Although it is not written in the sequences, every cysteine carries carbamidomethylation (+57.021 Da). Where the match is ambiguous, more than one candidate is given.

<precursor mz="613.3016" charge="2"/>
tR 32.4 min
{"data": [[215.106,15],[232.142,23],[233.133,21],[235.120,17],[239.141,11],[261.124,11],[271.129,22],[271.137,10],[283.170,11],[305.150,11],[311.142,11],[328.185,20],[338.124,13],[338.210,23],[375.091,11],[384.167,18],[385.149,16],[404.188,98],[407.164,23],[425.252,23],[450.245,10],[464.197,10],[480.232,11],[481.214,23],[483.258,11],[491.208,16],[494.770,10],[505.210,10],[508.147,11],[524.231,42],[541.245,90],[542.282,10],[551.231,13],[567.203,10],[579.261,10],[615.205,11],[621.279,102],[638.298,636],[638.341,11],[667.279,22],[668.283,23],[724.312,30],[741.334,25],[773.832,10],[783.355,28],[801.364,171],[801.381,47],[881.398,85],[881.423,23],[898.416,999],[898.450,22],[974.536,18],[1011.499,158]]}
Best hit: DVLPYPHGDGR
Confidence: 99%
Modified residues: none
Theoretical neutral mass: 1224.5887 Da
Error: -0.1 ppm
Backbone bonds with an ion: 7 of 10
Order not fixed by the main ion series: D1-V2, G8-D9, G10-R11
Fragment annotation: y2 +GR 232.142, y4 +GD 404.188, y5 +H 541.245, y5^2+ 271.129, y6 +P 638.298, y7 +Y 801.364, y8 +P 898.416, y9 +L 1011.499, b2 +DV 215.106, b3 +L 328.185, y5-17 524.231, y6-17 621.279, y6-17^2+ 311.142, y7-18 783.355, y8-17 881.398, internal PH 235.120, internal PY 261.124, internal PHGD 407.164, internal PYPHGD 667.279

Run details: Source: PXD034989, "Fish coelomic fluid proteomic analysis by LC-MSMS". Proteins were digested with trypsin. Acquisition instrument: timsTOF Pro.